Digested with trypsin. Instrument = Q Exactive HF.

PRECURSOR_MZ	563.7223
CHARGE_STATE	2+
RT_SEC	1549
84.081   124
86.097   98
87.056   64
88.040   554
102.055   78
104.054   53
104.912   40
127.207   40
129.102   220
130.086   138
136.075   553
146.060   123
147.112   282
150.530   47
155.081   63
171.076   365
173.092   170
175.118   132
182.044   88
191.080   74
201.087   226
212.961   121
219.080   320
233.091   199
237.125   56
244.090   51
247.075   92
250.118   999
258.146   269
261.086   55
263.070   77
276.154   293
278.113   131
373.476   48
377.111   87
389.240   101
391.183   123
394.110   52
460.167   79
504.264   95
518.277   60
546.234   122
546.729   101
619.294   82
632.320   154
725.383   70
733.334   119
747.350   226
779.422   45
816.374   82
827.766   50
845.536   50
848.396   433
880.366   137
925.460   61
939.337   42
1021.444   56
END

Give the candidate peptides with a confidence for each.
DMM(ox)NDIDEK
Posterior probability: 98%

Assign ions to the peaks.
{"84.081": "immonium K-17", "86.097": "immonium L/I", "87.056": "immonium N", "88.040": "a1", "102.055": "immonium E", "104.054": "immonium M", "129.102": "y1-18", "130.086": "y1-17", "147.112": "y1", "219.080": "a2", "247.075": "b2", "258.146": "y2-18", "276.154": "y2", "377.111": "internal-M(ox)ND", "391.183": "y3", "394.110": "b3", "504.264": "y4", "619.294": "y5", "733.334": "y6", "816.374": "y7-64", "880.366": "y7"}

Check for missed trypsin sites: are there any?
No missed sites.

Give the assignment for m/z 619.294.
m/z 619.294 is due to y5, that is, the last 5 residues (DIDEK), charge 1+.

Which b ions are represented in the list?
b2 and b3.